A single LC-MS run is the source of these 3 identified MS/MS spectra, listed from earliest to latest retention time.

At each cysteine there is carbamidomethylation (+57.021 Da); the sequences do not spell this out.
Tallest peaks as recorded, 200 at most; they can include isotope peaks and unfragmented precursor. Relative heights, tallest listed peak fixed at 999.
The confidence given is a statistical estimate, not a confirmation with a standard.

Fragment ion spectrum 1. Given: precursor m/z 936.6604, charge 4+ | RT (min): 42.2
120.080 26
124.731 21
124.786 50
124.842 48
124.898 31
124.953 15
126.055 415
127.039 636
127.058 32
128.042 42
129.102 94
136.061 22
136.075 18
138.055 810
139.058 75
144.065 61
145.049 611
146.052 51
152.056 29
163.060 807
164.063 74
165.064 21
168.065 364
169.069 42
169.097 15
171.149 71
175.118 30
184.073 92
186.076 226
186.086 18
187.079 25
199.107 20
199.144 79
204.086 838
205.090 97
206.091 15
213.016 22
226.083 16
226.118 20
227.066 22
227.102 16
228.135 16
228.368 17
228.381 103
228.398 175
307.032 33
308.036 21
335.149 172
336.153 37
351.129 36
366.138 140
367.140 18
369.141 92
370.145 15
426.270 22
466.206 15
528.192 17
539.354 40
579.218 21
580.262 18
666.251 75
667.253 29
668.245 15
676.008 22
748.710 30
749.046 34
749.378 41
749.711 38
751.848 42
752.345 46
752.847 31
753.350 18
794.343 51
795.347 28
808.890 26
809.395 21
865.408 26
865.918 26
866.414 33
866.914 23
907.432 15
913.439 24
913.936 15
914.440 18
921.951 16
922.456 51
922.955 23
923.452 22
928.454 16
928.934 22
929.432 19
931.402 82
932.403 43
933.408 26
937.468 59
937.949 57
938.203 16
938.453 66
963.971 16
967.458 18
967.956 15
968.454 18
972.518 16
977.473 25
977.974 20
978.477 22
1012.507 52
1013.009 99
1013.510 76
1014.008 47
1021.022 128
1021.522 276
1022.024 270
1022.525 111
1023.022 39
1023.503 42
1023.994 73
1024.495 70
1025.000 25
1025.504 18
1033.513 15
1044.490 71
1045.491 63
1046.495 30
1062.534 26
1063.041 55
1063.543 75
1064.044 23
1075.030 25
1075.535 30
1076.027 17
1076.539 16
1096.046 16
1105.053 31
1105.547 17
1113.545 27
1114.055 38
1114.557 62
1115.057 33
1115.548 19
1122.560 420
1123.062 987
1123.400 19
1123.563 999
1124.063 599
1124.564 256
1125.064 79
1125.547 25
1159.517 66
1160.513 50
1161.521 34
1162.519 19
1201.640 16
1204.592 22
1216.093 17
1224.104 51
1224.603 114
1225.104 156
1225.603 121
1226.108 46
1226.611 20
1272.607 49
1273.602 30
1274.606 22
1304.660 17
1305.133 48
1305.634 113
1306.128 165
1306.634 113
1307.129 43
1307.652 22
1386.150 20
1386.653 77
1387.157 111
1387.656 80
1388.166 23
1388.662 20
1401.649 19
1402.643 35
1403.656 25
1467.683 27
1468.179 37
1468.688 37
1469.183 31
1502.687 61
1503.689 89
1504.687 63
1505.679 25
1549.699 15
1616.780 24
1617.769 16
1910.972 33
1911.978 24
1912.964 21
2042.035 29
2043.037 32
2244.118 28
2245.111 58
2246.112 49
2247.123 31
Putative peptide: VVLN[+1702.5813]ITEIDIHKSEDCR [strong, 90%]
Mods: an N-glycan of composition HexNAc2Hex8 on N4
Elemental formula: C150H251N27O80S
Precursor error: +0.0 ppm
Backbone bonds with an ion: 14 of 16
Stretches of unproven order: E14-D15
Fragment matches:
138.055  oxonium HexNAc fragment
139.058  oxonium HexNAc fragment M+1
144.065  oxonium HexNAc fragment
168.065  oxonium HexNAc-2H2O
169.069  oxonium HexNAc-2H2O M+1
171.149  a2
175.118  y1
186.076  oxonium HexNAc-H2O
187.079  oxonium HexNAc-H2O M+1
199.144  b2
204.086  oxonium HexNAc
205.090  oxonium HexNAc M+1
206.091  oxonium HexNAc M+2
228.135  internal LN
335.149  y2
336.153  y2 M+1
366.138  oxonium HexHexNAc
367.140  oxonium HexHexNAc M+1
426.270  b4
528.192  oxonium Hex2HexNAc
539.354  b5
579.218  y4
580.262  y9 2+
666.251  y5
667.253  y5 M+1
748.710  Y1 3+
749.046  Y1 3+ M+1
749.378  Y1 3+ M+2
749.711  Y1 3+ M+3
751.848  y12 2+
752.345  y12 2+ M+1
752.847  y12 2+ M+2
753.350  y12 2+ M+3
794.343  y6
795.347  y6 M+1
865.408  y14 2+
913.439  y15-NH3 2+
913.936  y15-NH3 2+ M+1
914.440  y15-NH3 2+ M+2
921.951  y15 2+
931.402  y7
932.403  y7 M+1
933.408  y7 M+2
1021.022  Y0 2+
1021.522  Y0 2+ M+1
1022.024  Y0 2+ M+2
1022.525  Y0 2+ M+3
1044.490  y8
1045.491  y8 M+1
1046.495  y8 M+2
1122.560  Y1 2+
1123.062  Y1 2+ M+1
1123.563  Y1 2+ M+2
1124.063  Y1 2+ M+3
1159.517  y9
1160.513  y9 M+1
1161.521  y9 M+2
1162.519  y9 M+3
1224.104  Y2 2+
1224.603  Y2 2+ M+1
1225.104  Y2 2+ M+2
1225.603  Y2 2+ M+3
1272.607  y10
1273.602  y10 M+1
1274.606  y10 M+2
1305.133  Y3 2+
1305.634  Y3 2+ M+1
1306.128  Y3 2+ M+2
1306.634  Y3 2+ M+3
1386.150  Y4 2+
1401.649  y11
1502.687  y12
1503.689  y12 M+1
1504.687  y12 M+2
1505.679  y12 M+3
2244.118  Y1
2245.111  Y1 M+1
2246.112  Y1 M+2
2247.123  Y1 M+3

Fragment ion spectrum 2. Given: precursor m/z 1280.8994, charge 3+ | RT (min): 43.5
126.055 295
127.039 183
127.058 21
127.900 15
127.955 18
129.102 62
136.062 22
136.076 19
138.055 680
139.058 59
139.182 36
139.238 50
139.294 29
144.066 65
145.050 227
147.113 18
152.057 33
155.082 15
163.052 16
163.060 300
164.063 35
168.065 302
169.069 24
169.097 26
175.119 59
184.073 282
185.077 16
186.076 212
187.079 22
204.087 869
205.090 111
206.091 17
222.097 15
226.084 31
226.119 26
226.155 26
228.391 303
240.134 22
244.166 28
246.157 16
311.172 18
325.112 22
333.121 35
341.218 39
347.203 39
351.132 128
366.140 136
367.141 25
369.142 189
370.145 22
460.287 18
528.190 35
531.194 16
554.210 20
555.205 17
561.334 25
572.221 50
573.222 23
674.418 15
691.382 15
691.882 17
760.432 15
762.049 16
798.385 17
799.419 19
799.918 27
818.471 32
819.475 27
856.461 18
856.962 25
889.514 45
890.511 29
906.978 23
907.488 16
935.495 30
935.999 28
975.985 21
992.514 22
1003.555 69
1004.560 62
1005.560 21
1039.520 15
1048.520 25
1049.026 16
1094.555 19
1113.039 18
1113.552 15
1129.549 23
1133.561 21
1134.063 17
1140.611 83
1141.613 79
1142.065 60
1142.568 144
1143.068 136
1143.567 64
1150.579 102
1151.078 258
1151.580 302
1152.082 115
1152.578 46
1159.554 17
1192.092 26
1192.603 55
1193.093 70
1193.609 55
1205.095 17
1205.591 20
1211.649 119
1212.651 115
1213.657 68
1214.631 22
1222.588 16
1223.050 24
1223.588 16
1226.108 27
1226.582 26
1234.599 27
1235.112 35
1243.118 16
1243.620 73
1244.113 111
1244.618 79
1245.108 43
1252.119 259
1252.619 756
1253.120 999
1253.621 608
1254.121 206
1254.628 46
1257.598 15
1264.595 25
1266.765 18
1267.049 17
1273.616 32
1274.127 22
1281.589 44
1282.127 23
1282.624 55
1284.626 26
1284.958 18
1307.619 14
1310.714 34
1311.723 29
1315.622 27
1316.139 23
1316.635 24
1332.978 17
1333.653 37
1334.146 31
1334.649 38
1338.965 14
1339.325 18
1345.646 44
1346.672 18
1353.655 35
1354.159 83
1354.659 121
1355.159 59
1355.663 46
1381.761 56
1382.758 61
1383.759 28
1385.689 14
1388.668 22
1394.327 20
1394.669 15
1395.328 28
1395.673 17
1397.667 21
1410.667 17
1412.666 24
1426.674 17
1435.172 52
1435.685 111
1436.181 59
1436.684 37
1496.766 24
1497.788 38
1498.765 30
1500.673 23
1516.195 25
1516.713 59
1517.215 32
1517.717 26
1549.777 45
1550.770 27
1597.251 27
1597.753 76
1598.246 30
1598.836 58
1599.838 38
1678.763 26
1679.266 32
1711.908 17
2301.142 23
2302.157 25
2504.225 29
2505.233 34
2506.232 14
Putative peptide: STEN[+1540.5285]GTLTDAVAHNAGSLTITAR [strong, 90%]
Mods: an N-glycan of composition HexNAc2Hex7 on N4
Elemental formula: C152H254N32O82
Precursor error: +1.9 ppm
Backbone bonds with an ion: 12 of 22
Stretches of unproven order: S1-L7, G16-L18, T19-I20, T21-A22
Fragment matches:
138.055  oxonium HexNAc fragment
139.058  oxonium HexNAc fragment M+1
144.066  oxonium HexNAc fragment
168.065  oxonium HexNAc-2H2O
169.069  oxonium HexNAc-2H2O M+1
175.119  y1
186.076  oxonium HexNAc-H2O
187.079  oxonium HexNAc-H2O M+1
204.087  oxonium HexNAc
205.090  oxonium HexNAc M+1
206.091  oxonium HexNAc M+2
347.203  y3
366.140  oxonium HexHexNAc
367.141  oxonium HexHexNAc M+1
528.190  oxonium Hex2HexNAc
561.334  y5
799.419  y16 2+
799.918  y16 2+ M+1
818.471  y8
819.475  y8 M+1
889.514  y9
890.511  y9 M+1
1003.555  y10
1004.560  y10 M+1
1005.560  y10 M+2
1140.611  y11
1141.613  y11 M+1
1150.579  Y0 2+
1151.078  Y0 2+ M+1
1151.580  Y0 2+ M+2
1152.082  Y0 2+ M+3
1211.649  y12
1212.651  y12 M+1
1213.657  y12 M+2
1252.119  Y1 2+
1252.619  Y1 2+ M+1
1253.120  Y1 2+ M+2
1253.621  Y1 2+ M+3
1310.714  y13
1311.723  y13 M+1
1353.655  Y2 2+
1354.159  Y2 2+ M+1
1354.659  Y2 2+ M+2
1355.159  Y2 2+ M+3
1381.761  y14
1382.758  y14 M+1
1383.759  y14 M+2
1496.766  y15

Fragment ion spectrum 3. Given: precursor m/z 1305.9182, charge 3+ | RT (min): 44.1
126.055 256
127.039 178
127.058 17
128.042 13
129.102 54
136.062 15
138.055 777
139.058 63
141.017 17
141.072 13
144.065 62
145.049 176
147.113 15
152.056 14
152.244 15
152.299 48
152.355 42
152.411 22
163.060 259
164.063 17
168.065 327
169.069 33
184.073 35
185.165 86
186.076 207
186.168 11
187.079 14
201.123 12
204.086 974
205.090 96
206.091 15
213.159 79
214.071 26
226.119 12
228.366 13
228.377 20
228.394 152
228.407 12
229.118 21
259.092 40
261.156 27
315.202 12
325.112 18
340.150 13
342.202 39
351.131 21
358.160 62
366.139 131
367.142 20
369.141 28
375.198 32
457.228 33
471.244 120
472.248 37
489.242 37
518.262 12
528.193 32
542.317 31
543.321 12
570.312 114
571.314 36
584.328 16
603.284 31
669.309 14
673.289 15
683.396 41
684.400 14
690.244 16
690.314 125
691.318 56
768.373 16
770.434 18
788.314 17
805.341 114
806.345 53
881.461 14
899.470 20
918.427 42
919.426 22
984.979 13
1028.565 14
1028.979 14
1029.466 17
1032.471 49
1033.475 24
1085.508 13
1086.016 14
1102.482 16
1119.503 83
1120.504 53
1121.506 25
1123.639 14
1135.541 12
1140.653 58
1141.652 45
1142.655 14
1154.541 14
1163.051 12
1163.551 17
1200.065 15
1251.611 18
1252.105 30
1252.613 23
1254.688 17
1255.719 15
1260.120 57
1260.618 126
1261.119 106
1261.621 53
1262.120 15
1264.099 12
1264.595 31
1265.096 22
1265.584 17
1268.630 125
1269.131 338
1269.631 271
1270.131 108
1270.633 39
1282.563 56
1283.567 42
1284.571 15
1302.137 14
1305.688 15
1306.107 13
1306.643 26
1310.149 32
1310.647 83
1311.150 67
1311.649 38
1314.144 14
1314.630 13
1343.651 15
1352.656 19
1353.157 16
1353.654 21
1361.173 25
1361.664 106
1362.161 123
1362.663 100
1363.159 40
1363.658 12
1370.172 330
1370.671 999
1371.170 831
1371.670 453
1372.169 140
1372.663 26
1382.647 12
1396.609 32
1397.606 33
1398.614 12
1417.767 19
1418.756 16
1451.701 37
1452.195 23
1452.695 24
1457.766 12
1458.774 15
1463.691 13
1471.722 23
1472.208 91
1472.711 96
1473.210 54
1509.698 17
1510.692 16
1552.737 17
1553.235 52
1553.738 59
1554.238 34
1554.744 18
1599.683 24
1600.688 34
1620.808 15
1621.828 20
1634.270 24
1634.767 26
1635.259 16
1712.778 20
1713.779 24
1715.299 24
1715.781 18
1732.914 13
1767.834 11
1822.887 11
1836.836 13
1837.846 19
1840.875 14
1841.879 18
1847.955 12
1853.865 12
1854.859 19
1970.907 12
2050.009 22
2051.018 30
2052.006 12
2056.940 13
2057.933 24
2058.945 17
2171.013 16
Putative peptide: IVEEVISEKLN[+1378.4757]YSNIDSNNNNK picked at isotope +1 [strong, 90%]
Mods: an N-glycan of composition HexNAc2Hex6 on N11
Elemental formula: C159H260N32O81
Backbone bonds with an ion: 20 of 21
Stretches of unproven order: I1-V2
Fragment matches:
129.102  y1-H2O
138.055  oxonium HexNAc fragment
139.058  oxonium HexNAc fragment M+1
144.065  oxonium HexNAc fragment
147.113  y1
168.065  oxonium HexNAc-2H2O
169.069  oxonium HexNAc-2H2O M+1
185.165  a2
186.076  oxonium HexNAc-H2O
186.168  a2 M+1
187.079  oxonium HexNAc-H2O M+1
201.123  internal IS
204.086  oxonium HexNAc
205.090  oxonium HexNAc M+1
206.091  oxonium HexNAc M+2
213.159  b2
229.118  internal VE
259.092  internal EE
261.156  y2
340.150  internal VEE-H2O
342.202  b3
358.160  internal VEE
366.139  oxonium HexHexNAc
367.142  oxonium HexHexNAc M+1
375.198  y3
457.228  internal VEEV
471.244  b4
472.248  b4 M+1
489.242  y4
528.193  oxonium Hex2HexNAc
542.317  a5
543.321  a5 M+1
570.312  b5
571.314  b5 M+1
603.284  y5
673.289  y6-NH3
683.396  b6
684.400  b6 M+1
690.314  y6
691.318  y6 M+1
770.434  b7
788.314  y7-NH3
805.341  y7
806.345  y7 M+1
881.461  b8-H2O
899.470  b8
918.427  y8
919.426  y8 M+1
1032.471  y9
1033.475  y9 M+1
1102.482  y10-NH3
1119.503  y10
1120.504  y10 M+1
1121.506  y10 M+2
1140.653  b10
1141.652  b10 M+1
1142.655  b10 M+2
1254.688  b11
1268.630  Y0 2+
1269.131  Y0 2+ M+1
1269.631  Y0 2+ M+2
1270.131  Y0 2+ M+3
1282.563  y11
1283.567  y11 M+1
1284.571  y11 M+2
1370.172  Y1 2+
1370.671  Y1 2+ M+1
1371.170  Y1 2+ M+2
1371.670  Y1 2+ M+3
1396.609  y12
1397.606  y12 M+1
1398.614  y12 M+2
1417.767  b12
1509.698  y13
1510.692  y13 M+1
1552.737  Y3 2+
1553.235  Y3 2+ M+1
1553.738  Y3 2+ M+2
1554.238  Y3 2+ M+3

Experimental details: The study's record names Spodoptera frugiperda and Trichoplusia ni. Qualitative glycoproteomic survey of the native N-glycoproteome of insect cell lines used for recombinant protein production, looking for non-human glycan features such as phosphorylcholine and glucuronic acid. Whole-cell tryptic digests were enriched for glycopeptides by ion-pairing HILIC, and individual fractions were analysed by LC-MS/MS. These runs are fractions of a single pooled Sf9 sample. Conditions of this sample: strain: Sf9; material: whole cell lysate; medium: IPL-41 medium without additives; time: 4 days; extract: tryptic glycopeptides, IP-HILIC enriched; fraction: IP-HILIC fraction 35. Enzyme used for proteolysis: trypsin. The peptides were measured on Orbitrap Exploris 480.